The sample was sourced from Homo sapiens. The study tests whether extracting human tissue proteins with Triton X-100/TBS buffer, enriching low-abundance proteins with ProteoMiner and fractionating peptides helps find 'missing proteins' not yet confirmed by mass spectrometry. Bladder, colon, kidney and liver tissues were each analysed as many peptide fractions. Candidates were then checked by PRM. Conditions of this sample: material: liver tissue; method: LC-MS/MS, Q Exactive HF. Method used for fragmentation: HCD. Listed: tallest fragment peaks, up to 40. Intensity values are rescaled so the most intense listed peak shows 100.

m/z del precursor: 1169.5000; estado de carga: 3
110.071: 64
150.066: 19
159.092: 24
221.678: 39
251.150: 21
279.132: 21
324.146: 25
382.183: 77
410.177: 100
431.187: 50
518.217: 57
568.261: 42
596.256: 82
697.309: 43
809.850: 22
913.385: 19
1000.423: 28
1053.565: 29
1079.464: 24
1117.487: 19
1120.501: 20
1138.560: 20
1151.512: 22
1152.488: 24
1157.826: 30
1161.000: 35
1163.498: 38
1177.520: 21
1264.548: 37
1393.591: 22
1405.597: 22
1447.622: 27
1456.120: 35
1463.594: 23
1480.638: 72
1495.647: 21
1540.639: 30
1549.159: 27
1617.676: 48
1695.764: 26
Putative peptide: GSAGHWTSESSVSGSTGQWHSESGSFRPDSPGSGN (90%)
Modified residues: none; Error: -0.3 ppm; Matched intensity: 79%; Bond coverage: 15 of 34; Protein: Fibrinogen alpha chain (FGA, P02671); Taxon: Homo sapiens; Neutral mass: 3505.478 Da
Ions assigned:
110.071: 64 (Imm-H)
150.066: 19 (?)
159.092: 24 (Imm-W)
221.678: 39 (?)
251.150: 21 (?)
279.132: 21 (?)
324.146: 25 (int HW)
382.183: 77 (a5)
410.177: 100 (b5)
431.187: 50 (y5)
518.217: 57 (y6)
568.261: 42 (a6)
596.256: 82 (b6)
697.309: 43 (b7)
809.850: 22 (?)
913.385: 19 (b9)
1000.423: 28 (b10)
1053.565: 29 (?)
1079.464: 24 (?)
1117.487: 19 (y22++)
1120.501: 20 (y11)
1138.560: 20 (?)
1151.512: 22 (?)
1152.488: 24 (y23-NH3++)
1157.826: 30 (?)
1161.000: 35 (y23++)
1163.498: 38 (precursor-H2O+++)
1177.520: 21 (y12)
1264.548: 37 (y13)
1393.591: 22 (y14)
1405.597: 22 (y28++)
1447.622: 27 (y29-NH3++)
1456.120: 35 (y29++)
1463.594: 23 (y15-NH3)
1480.638: 72 (y15)
1495.647: 21 (?)
1540.639: 30 (y30-NH3++)
1549.159: 27 (y30++)
1617.676: 48 (y16)
1695.764: 26 (?)